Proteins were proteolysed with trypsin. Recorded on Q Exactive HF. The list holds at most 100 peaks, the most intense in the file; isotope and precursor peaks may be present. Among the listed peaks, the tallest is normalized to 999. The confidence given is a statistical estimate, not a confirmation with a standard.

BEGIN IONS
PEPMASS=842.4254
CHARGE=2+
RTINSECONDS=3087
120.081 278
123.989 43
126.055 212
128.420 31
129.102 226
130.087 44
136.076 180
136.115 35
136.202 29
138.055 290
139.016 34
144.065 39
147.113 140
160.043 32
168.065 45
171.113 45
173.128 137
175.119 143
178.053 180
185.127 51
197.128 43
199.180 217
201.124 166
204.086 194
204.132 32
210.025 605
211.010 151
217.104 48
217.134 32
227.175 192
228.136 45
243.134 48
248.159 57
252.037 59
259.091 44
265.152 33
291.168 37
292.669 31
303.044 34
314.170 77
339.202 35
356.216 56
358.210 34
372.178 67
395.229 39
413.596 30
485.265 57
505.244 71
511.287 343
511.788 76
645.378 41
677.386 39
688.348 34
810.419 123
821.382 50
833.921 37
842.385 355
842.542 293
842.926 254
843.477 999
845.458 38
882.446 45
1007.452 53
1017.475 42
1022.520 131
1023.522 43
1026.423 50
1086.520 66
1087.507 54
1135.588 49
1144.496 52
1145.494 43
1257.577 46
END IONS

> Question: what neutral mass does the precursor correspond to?
Evaluating 2 × (m/z − 1.00728) gives 1682.836 Da.

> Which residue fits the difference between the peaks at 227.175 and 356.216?
The gap equals 129.041 and corresponds to glutamate (E), which has a residue mass of 129.043.

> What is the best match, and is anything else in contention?
ILEELGM(+15.99)TKEEFTK (prob. 90%)

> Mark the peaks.
120.081 → immonium F
129.102 → y1-H2O
199.180 → a2
227.175 → b2
147.113 → y1
1022.520 → y9-CH4SO
372.178 → internal LEE
1086.520 → y9
248.159 → y2
485.265 → b4
356.216 → b3
882.446 → y7
130.087 → y1-NH3
1023.522 → y9-CH4SO iso1
395.229 → y3
833.921 → precursor-NH3++